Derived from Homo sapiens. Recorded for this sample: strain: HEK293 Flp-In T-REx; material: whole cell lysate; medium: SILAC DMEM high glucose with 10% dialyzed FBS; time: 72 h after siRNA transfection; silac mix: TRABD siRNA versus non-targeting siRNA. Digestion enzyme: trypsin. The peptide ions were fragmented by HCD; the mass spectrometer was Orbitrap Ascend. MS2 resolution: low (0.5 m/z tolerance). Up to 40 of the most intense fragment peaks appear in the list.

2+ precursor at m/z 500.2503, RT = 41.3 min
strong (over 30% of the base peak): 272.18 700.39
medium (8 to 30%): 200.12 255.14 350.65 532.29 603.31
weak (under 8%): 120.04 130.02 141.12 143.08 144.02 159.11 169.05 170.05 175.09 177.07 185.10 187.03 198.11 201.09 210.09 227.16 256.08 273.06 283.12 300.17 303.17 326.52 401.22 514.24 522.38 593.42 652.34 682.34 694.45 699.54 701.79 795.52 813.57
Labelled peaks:
ion	m/z
y(1)	185.10
a(2)	272.18
b(2)-NH3	283.12
b(2)	300.17
y(6)^2+	350.65
y(3)	401.22
y(4)	532.29
y(5)	603.31
y(6)-H2O	682.34
y(6)	700.39
Likeliest peptide: WLPAMSER[Label:13C(6)15N(4)]
Probability correct: 99%
PTMs: a heavy SILAC label on R8 | Theoretical neutral mass: 998.4883 Da | Precursor error: -2.3 ppm | Share of listed intensity explained: 68% | Source protein: Beta-galactosidase (lacZ, P00722) | Position in protein: 433-440